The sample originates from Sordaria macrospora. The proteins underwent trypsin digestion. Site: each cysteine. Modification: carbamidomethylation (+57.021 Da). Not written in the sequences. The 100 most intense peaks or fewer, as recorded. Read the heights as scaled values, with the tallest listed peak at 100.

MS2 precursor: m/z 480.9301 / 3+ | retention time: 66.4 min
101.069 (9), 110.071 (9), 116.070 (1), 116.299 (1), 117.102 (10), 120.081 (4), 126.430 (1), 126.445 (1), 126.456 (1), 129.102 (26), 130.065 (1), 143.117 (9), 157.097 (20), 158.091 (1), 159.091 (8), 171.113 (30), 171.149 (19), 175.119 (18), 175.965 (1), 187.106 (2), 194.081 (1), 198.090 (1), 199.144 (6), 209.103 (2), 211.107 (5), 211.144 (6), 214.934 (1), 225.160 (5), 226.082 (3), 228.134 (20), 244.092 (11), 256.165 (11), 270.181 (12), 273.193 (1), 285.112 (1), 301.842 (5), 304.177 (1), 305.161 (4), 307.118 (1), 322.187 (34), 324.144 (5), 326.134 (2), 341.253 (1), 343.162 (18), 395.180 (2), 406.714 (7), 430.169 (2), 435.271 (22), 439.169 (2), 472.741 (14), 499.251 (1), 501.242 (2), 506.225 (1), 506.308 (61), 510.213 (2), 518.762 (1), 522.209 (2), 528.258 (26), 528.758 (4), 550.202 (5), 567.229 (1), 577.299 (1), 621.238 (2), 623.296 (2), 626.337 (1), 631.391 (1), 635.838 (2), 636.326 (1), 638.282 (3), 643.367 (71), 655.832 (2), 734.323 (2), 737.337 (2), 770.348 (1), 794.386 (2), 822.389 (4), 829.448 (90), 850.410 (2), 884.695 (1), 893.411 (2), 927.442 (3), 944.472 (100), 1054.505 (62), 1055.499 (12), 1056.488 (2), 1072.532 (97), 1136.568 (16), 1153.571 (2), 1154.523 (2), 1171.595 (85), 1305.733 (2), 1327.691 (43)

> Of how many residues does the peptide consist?
It contains 12 residues.

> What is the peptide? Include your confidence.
{"IGVVQDWHALFR": 0.99}

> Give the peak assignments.
immonium Q 101.069, immonium H 110.071, immonium F 120.081, int(GV-CO) 129.102, a(2)+ 143.117, int(GV) 157.097, y(1)-NH3+ 158.091, immonium W 159.091, b(2)+ 171.113, int(VV-CO) 171.149, y(1)+ 175.119, int(VV) 199.144, int(HA) 209.103, int(VQ) 228.134, int(QD) 244.092, int(GVV) 256.165, b(3)+ 270.181, y(2)-H2O+ 304.177, y(2)-NH3+ 305.161, y(2)+ 322.187, int(WH) 324.144, int(VQD) 343.162, int(WHA) 395.180, y(6)-NH3++ 406.714, int(QDW) 430.169, y(3)+ 435.271, int(DWH) 439.169, y(7)++ 472.741, y(4)+ 506.308, int(DWHA) 510.213, y(8)-NH3++ 528.258, y(8)-NH3++ isotope 528.758, int(QDWH) 567.229, y(9)-H2O++ 577.299, y(5)-NH3+ 626.337, y(10)++ 635.838, y(5)+ 643.367, y(11)-NH3++ 655.832, y(6)+ 829.448, y(7)-NH3+ 927.442, y(7)+ 944.472, y(8)+ 1072.532, y(9)+ 1171.595, y(11)+ 1327.691

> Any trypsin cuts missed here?
None.

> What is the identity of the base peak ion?
The peak at m/z 944.472 is assigned to y(7)+, which represents the last 7 residues (DWHALFR), charge 1+.

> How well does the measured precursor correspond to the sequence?
The expected m/z is 480.9297, making the error +0.8 ppm.

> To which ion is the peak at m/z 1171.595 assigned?
The peak at m/z 1171.595 comes from y(9)+, that is, the last 9 residues (VQDWHALFR), charge 1+.